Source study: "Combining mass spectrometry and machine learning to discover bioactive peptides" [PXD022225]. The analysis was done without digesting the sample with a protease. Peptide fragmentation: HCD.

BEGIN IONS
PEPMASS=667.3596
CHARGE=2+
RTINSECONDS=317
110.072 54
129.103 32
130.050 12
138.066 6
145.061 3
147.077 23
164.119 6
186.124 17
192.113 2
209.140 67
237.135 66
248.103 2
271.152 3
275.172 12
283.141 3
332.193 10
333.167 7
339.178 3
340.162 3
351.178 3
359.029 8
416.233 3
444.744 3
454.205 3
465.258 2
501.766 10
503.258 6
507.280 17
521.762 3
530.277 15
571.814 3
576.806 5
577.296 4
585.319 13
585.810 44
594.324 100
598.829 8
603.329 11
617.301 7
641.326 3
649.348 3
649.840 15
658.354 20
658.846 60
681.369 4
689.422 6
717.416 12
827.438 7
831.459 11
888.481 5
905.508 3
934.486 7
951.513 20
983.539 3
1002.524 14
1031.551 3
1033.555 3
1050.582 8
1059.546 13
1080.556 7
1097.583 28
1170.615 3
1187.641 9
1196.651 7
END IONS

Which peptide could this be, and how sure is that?
- HVNRPINGNGKQ [confident, 99%]

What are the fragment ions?
* 110.07 = imm H
* 130.05 = y1-NH3
* 147.08 = y1
* 186.12 = int. GK
* 209.14 = a2
* 237.14 = b2
* 271.15 = int. NR
* 275.17 = y2
* 332.19 = y3
* 333.17 = b3-H2O
* 351.18 = b3
* 416.23 = b7²⁺
* 444.74 = b8²⁺
* 501.77 = b9²⁺
* 503.26 = y5
* 507.28 = b4
* 521.76 = b10-NH3²⁺
* 530.28 = b10²⁺
* 585.32 = b11-H2O²⁺
* 585.81 = b11-NH3²⁺
* 594.32 = b11²⁺
* 598.83 = y11²⁺
* 617.30 = y6
* 658.35 = parent-H2O²⁺
* 658.85 = parent-NH3²⁺
* 689.42 = a6
* 717.42 = b6
* 827.44 = y8
* 831.46 = b7
* 888.48 = b8
* 983.54 = y9
* 1002.52 = b9
* 1031.55 = a10
* 1059.55 = b10
* 1080.56 = y10-NH3
* 1097.58 = y10
* 1170.62 = b11-NH3
* 1187.64 = b11
* 1196.65 = y11

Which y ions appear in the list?
y1, y2, y3, y5, y6, y8, y9, y10 and y11.

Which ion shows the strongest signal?
The signal at m/z 594.324 corresponds to b11²⁺, namely the first 11 residues (HVNRPINGNGK), charge 2+.